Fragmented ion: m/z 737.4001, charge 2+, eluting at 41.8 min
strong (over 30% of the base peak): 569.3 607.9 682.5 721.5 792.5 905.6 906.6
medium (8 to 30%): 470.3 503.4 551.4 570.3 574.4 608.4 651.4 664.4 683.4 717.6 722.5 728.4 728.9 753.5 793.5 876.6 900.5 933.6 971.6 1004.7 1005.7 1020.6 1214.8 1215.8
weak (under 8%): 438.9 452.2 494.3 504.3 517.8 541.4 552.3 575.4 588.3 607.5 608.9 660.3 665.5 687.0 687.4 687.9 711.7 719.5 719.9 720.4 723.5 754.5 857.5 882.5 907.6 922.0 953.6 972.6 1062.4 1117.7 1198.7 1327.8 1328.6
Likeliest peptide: N[Deamidated]GSPLVIAFANLEK
ID confidence: 0.98
Modified residues: deamidation on N1
Molecular formula: C67H108N16O21
Monoisotopic mass: 1472.7875 Da
Error: -1.3 ppm
Intensity explained: 79%
Protein match: Pyridoxamine 5'-phosphate oxidase-related, FMN-binding (Blon_1007, B7GQM3)
Measured neutral mass: 1472.786 Da
Annotation:
ion	m/z
y8	905.6
y7	792.5
y11(2+)	607.9
b6	569.3
y6	721.5
b7	682.5
y8 isotope	906.6
y9	1004.7
y7 isotope	793.5
b6-H2O	551.4
y4	503.4
y5	574.4
b8	753.5
precursor-H2O(2+)	728.4
y9 isotope	1005.7
y11	1214.8
b10	971.6
b9	900.5
b7-H2O	664.4
y6 isotope	722.5
b6 isotope	570.3
b5	470.3
b7 isotope	683.4
y11 isotope	1215.8
y12(2+)	651.4
b10-H2O	953.6
b10 isotope	972.6
b5-H2O	452.2
b13	1327.8
b12	1198.7
b9-H2O	882.5
y5 isotope	575.4
b8 isotope	754.5
a6	541.4
y10	1117.7
y4 isotope	504.3
b13 isotope	1328.6

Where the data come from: Organisms in this study: Bifidobacterium longum subsp. infantis and Bifidobacterium longum subsp. infantis ATCC 15697 = JCM 1222 = DSM 20088. The sample: strain: ATCC 15697 (UMA 272); material: cells; medium: modified MRS with L-cysteine 0.03% only; time: mid-exponential phase. The peptides result from digestion with trypsin. What were the spectra measured on? Orbitrap Fusion. MS2 resolution: low (0.5 m/z tolerance).